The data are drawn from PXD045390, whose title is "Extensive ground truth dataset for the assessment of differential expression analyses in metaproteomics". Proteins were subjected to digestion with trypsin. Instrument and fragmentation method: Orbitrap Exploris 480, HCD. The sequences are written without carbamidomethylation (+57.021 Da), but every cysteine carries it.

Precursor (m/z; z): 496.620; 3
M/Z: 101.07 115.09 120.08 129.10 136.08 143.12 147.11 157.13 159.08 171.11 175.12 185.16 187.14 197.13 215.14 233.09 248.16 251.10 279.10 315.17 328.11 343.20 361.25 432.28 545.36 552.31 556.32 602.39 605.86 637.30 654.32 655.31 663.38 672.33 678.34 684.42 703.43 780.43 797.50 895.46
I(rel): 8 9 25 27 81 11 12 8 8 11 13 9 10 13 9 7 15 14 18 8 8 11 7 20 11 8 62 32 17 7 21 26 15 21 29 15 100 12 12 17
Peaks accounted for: 147.11 (y_1), 248.16 (y_2), 361.25 (y_3), 432.28 (y_4), 545.36 (y_5), 602.39 (y_6), 703.43 (y_7), 672.33 (b_7), 129.10 (y_1-H2O), 654.32 (b_7-H2O), 655.31 (b_7-NH3), 101.07 (a_1), 343.20 (internal TGIA)
Sequence: QSIATNGITGIALTK, probability 0.99
PTMs: none | Calculated monoisotopic mass: 1486.8355 Da | Intensity explained: 41% | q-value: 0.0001